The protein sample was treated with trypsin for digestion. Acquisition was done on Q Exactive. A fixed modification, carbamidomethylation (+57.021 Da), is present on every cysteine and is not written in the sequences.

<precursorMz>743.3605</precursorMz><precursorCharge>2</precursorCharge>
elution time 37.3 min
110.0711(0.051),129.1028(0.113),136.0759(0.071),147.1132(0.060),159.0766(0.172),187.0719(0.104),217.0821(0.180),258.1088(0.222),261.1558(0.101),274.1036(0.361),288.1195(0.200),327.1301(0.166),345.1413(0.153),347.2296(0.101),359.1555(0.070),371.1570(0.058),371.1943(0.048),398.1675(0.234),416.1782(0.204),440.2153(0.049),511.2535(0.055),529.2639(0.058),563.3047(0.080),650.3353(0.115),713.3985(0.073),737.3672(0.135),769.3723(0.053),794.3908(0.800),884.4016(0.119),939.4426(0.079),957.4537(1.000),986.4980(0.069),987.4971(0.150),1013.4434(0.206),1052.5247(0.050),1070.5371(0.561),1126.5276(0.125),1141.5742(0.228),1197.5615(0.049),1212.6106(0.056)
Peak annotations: 147.1132: y1 +K | 347.2296: y3 +SL | 563.3047: y5 +SE | 650.3353: y6 +S | 737.3672: y7 +S | 794.3908: y8 +G | 957.4537: y9 +Y | 1070.5371: y10 +L | 1141.5742: y11 +A | 1212.6106: y12 +A | 159.0766: b2 +SA | 274.1036: b3 +D | 345.1413: b4 +A | 416.1782: b5 +A | 529.2639: b6 +L | 129.1028: y1-H2O | 939.4426: y9-H2O | 1052.5247: y10-H2O | 327.1301: b4-H2O | 398.1675: b5-H2O | 511.2535: b6-H2O | 187.0719: internal-AD | 217.0821: internal-SE | 258.1088: internal-ADA | 371.1943: internal-DAAL | 136.0759: imm Y
Best match: SADAALYGSSSESLK
Chance of being right: 99%
Modified residues: none
Chemical formula: C62H100N16O26
Cleavages seen: 11 of 14
From protein: ABC transporter, substrate-binding protein, family 3 (FUT82_03680, A0A0B7GX12)
Position in protein: 133-147